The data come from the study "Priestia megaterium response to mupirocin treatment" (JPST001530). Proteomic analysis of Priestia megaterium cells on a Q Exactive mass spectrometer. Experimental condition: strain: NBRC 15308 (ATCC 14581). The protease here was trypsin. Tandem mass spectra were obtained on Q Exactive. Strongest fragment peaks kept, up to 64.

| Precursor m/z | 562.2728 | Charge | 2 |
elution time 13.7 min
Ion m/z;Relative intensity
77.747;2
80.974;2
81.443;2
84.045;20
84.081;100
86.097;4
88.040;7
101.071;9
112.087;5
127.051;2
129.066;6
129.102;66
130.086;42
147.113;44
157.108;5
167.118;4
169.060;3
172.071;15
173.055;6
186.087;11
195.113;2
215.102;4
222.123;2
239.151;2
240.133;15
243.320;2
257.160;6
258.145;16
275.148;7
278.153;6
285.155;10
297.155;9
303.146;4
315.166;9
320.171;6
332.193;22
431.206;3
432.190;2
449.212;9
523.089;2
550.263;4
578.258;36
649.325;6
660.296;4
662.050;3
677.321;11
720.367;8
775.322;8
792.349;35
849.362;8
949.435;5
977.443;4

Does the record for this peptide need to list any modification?
Nope.

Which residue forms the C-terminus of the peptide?
Lysine, symbol K.

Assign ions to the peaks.
- y1 +K, 147.113
- y3 +GQ, 332.193
- b2 +RY, 320.171
- b3 +E, 449.212
- b4 +E, 578.258
- b5 +V, 677.321
- b6 +D, 792.349
- b7 +G, 849.362
- b8 +Q, 977.443
- y1-18, 129.102
- y1-17, 130.086
- y2-18, 257.160
- y2-17, 258.145
- y3-17, 315.166
- y8-18, 949.435
- b2-17, 303.146
- b3-18, 431.206
- b3-17, 432.190
- b5-17, 660.296
- b6-17, 775.322
- a4, 550.263
- a5, 649.325
- internal-DG, 173.055
- internal-GQ, 186.087
- internal-VD, 215.102
- immonium E-18, 84.045
- immonium K-17, 84.081
- immonium D, 88.040
- immonium Q, 101.071
- immonium R-17, 112.087

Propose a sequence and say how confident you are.
RYEEVDGQK, near certain, 99%

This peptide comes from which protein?
DNA-directed RNA polymerase subunit beta (rpoB, A0A0B6AKT8), residues 694 to 702.

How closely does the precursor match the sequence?
theoretical_mz=562.2726; error=+0.4 ppm.

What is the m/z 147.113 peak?
The ion y1 accounts for m/z 147.113: the last residue (K), charge 1+.